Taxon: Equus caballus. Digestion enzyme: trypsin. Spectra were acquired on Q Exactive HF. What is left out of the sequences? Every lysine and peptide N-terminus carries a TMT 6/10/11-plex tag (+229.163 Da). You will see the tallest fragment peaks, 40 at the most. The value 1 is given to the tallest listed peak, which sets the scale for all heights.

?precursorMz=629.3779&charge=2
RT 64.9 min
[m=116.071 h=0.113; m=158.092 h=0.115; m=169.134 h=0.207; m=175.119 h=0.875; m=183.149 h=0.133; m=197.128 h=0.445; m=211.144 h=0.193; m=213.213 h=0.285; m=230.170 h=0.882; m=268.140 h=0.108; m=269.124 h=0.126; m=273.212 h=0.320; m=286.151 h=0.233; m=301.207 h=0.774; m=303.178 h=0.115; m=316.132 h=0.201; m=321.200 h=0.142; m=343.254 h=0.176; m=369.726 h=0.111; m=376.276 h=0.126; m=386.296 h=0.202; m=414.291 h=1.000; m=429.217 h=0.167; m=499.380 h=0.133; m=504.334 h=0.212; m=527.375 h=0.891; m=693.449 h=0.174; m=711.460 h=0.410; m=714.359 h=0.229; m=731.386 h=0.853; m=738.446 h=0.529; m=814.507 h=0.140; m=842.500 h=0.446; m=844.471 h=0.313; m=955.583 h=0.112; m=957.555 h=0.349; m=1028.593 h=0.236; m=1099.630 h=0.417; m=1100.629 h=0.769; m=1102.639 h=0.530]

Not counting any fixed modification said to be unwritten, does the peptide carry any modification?
Negative.

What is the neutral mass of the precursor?
Subtract 1.00728 from the m/z and multiply the result by 2: 1256.741 Da.

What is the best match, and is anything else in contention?
ALLPSMIQR
Conf.: 99%

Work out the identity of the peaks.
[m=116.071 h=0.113 ?; m=158.092 h=0.115 y1-NH3; m=169.134 h=0.207 ?; m=175.119 h=0.875 y1; m=183.149 h=0.133 int(LP-CO); m=197.128 h=0.445 ?; m=211.144 h=0.193 int(LP); m=213.213 h=0.285 ?; m=230.170 h=0.882 whole tag; m=268.140 h=0.108 ?; m=269.124 h=0.126 ?; m=273.212 h=0.320 a1; m=286.151 h=0.233 y2-NH3; m=301.207 h=0.774 b1; m=303.178 h=0.115 y2; m=316.132 h=0.201 int(PSM); m=321.200 h=0.142 ?; m=343.254 h=0.176 ?; m=369.726 h=0.111 ?; m=376.276 h=0.126 ?; m=386.296 h=0.202 a2; m=414.291 h=1.000 b2; m=429.217 h=0.167 int(LPSM); m=499.380 h=0.133 a3; m=504.334 h=0.212 ?; m=527.375 h=0.891 b3; m=693.449 h=0.174 b5-H2O; m=711.460 h=0.410 b5; m=714.359 h=0.229 y6-NH3; m=731.386 h=0.853 y6; m=738.446 h=0.529 ?; m=814.507 h=0.140 a6; m=842.500 h=0.446 b6; m=844.471 h=0.313 y7; m=955.583 h=0.112 b7; m=957.555 h=0.349 y8; m=1028.593 h=0.236 ?; m=1099.630 h=0.417 ?; m=1100.629 h=0.769 ?; m=1102.639 h=0.530 ?]

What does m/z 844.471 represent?
Peak m/z 844.471 -> y7: the last 7 residues (LPSMIQR), charge 1+.